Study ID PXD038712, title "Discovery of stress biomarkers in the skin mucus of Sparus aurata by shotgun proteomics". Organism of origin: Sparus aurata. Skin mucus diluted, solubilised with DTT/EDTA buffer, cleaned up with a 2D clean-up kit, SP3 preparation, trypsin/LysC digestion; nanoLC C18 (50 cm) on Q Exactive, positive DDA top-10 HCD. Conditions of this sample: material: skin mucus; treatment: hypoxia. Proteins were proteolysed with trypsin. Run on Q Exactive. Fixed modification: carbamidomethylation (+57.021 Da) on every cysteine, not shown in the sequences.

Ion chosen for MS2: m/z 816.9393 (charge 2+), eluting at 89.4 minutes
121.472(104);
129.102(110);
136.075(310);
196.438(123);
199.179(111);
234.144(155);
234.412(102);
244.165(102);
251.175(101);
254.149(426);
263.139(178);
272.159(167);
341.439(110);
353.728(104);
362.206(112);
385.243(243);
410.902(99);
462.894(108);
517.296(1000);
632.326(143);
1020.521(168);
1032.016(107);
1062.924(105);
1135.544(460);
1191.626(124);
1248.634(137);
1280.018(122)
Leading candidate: GTLLIDSSTIDPSVSK (90%)
Elemental formula: C70H121N17O27
Monoisotopic mass: 1631.8618 Da
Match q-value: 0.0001
Source protein: 3-hydroxyisobutyrate dehydrogenase (hibadha, A0A671Y5D6)
Species: Sparus aurata
Precursor neutral mass: 1631.864 Da
Order taken from the database: G1-L3, S7-I10, P12-V14, S15-K16
Peak annotations: 234.14 y2, 517.30 y5, 632.33 y6, 1020.52 y10, 1135.54 y11, 1248.63 y12, 272.16 b3, 385.24 b4, 129.10 y1-H2O, 254.15 b3-H2O, 244.17 a3